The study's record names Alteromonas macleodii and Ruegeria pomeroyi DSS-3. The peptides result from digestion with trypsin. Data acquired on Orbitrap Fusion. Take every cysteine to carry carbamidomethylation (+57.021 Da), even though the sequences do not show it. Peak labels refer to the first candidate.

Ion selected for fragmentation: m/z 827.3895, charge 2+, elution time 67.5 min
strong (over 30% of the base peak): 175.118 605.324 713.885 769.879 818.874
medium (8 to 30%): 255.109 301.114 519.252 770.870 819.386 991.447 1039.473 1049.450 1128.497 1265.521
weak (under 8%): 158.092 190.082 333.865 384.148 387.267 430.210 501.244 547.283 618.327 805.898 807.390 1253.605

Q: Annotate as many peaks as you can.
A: y1 +R = 175.12 | y5 = 605.32 | y7 +SD = 807.39 | y9 +TM = 1039.47 | y11 +LT = 1253.61 | y13(2+) +RE = 769.88 | b9 = 1049.45 | b11 +SE = 1265.52 | y1-NH3 = 158.09 | b2-NH3 = 255.11 | b3-NH3 = 384.15 | precursor-NH3(2+) = 818.87

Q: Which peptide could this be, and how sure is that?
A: DRELTTMSDSELTR (confident, 99%)

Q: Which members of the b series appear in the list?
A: b9 and b11.

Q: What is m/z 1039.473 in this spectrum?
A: The signal at m/z 1039.473 is annotated y9: the last 9 residues (TMSDSELTR), charge 1+.